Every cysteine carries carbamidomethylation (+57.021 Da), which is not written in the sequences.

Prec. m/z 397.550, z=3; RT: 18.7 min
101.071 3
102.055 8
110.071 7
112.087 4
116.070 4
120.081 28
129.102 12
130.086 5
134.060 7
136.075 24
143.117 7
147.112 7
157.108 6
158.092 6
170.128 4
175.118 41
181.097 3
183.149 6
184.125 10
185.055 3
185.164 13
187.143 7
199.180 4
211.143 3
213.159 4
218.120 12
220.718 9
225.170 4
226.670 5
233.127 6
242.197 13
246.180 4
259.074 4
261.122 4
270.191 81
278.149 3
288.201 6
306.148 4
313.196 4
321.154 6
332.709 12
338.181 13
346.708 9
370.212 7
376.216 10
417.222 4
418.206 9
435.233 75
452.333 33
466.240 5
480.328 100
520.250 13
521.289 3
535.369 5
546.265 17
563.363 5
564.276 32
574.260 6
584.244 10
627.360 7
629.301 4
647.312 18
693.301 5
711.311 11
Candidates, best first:
1. RIPLM(+15.99)EPYR (confidence 99%)
Modified residues: oxidation on M5 | Theoretical neutral mass: 1189.6278 Da | Share of listed intensity explained: 71% | Order not shown by the fragments: R1-I2
Fragment annotation:
ion	m/z
imm E	102.055
imm R-NH3	112.087
imm Y	136.075
y1-H2O	157.108
y1-NH3	158.092
y1	175.118
internal IP-CO	183.149
b3(2+)	184.125
internal IP	211.143
y3(2+)	218.120
internal PY-CO	233.127
a2	242.197
internal PY	261.122
b2	270.191
y2-NH3	321.154
y2	338.181
p-CH4SO(3+)	376.216
y3-H2O	417.222
y3-NH3	418.206
y3	435.233
a4	452.333
b4	480.328
y4-H2O	546.265
b5-CH4SO	563.363
y4	564.276
b5	627.360
y5-CH4SO	647.312
y5-H2O	693.301
y5	711.311

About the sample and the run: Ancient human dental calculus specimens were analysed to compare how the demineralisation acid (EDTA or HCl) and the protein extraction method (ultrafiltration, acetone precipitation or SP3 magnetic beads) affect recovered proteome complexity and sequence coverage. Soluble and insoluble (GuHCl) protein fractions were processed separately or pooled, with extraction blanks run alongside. Protease for the digest: trypsin.